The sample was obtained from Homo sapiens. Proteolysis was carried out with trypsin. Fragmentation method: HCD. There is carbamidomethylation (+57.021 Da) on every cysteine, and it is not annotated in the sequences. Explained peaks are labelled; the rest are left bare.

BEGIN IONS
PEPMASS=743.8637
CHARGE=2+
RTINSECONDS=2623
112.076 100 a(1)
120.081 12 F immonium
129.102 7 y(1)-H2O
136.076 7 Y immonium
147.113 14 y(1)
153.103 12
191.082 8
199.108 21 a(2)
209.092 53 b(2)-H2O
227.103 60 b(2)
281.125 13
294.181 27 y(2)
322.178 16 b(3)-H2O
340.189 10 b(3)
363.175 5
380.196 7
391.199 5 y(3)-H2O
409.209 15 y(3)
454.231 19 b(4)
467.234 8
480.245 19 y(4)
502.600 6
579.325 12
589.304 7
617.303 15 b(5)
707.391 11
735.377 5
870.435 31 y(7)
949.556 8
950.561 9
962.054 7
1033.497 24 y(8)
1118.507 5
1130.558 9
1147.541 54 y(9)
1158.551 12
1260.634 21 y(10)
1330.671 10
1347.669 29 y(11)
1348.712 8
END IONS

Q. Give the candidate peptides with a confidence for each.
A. [+42.0106]-PSINYYQVADFK (confidence 99%)

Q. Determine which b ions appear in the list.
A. b2, b3, b4 and b5.